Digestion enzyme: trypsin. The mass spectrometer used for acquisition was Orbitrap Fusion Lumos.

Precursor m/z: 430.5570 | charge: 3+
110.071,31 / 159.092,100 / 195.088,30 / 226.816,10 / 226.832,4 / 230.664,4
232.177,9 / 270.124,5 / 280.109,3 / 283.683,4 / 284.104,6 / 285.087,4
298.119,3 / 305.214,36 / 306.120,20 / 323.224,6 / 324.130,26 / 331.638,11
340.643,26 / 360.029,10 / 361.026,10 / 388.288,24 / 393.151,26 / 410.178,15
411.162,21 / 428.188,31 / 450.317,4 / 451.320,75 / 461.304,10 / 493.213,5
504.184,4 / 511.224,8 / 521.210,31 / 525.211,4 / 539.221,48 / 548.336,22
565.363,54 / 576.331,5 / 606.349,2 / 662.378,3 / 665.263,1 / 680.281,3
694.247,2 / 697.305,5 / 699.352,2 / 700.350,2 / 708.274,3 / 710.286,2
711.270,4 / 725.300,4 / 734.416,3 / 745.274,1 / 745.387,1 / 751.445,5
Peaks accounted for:
110.071: H immonium
159.092: W immonium
195.088: b2+
305.214: tag ion
306.120: b3-H2O+
324.130: b3+
393.151: b4-H2O+
411.162: b4+
451.320: y1+
511.224: a5+
521.210: b5-H2O+
539.221: b5+
548.336: y2-NH3+
565.363: y2+
697.305: a6+
708.274: b6-NH3+
725.300: b6+
734.416: y3-NH3+
751.445: y3+
Top candidate: HGESQWNK(tmtpro)
Reliability: 0.99
Modifications: a TMTpro tag on K8 | Molecular formula: C50[13C]7H85N15[15N]2O17 | Theoretical neutral mass: 1288.6485 Da | Bond coverage: 6 of 7 | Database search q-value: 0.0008 | Neutral mass: 1288.649 Da